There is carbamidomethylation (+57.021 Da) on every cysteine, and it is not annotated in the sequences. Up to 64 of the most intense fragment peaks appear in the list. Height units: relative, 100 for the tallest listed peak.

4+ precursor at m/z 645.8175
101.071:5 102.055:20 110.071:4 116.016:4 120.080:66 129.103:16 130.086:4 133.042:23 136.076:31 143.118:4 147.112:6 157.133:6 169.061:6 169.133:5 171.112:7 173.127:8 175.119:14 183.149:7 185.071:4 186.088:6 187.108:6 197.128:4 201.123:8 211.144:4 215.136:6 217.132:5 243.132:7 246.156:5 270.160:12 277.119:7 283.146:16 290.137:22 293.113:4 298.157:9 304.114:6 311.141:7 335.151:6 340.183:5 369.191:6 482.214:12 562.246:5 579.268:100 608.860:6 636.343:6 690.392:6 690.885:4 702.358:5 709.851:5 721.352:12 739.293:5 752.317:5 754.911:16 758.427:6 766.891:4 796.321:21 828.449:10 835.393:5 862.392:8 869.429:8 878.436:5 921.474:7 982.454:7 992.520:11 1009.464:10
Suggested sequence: VGPRPEKPIEIYEFEGCPFCR, probability 0.99
Elemental formula: C116H174N30O33S2; Theoretical neutral mass: 2579.2301 Da; Error: +4.2 ppm; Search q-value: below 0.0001; Order not shown by the fragments: V1-E6, K7-I11
Explained peaks:
175.119 → y1
335.151 → y2
482.214 → y3
579.268 → y4
290.137 → y4(2+)
739.293 → y5
796.321 → y6
636.343 → b6
608.860 → b11(2+)
690.392 → b12(2+)
754.911 → b13(2+)
828.449 → b14(2+)
921.474 → b16(2+)
562.246 → y4-NH3
129.103 → a2
183.149 → internal PI-CO
211.144 → internal PI
243.132 → internal IE
277.119 → internal EF
293.113 → internal YE
102.055 → imm E
120.080 → imm F
133.042 → imm C(cam)
136.076 → imm Y

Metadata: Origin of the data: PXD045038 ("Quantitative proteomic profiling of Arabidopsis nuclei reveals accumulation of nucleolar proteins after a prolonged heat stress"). Sample organism: Arabidopsis thaliana. The study asks how heat stress changes the nuclear proteome of Arabidopsis seedlings. Nuclei were isolated from 15-day-old Col-0 seedlings at 22 °C, after 37 °C for 4 h or 24 h, and after 24 h recovery at 22 °C, with three biological replicates each, and analysed by label-free quantification. Recorded for this sample: strain: Col-0; material: seedling nuclei; time: 15-day-old seedlings; medium: MS medium with 1% sucrose; extract: nuclear protein extract. The protease used was trypsin. The instrument was Q Exactive Plus.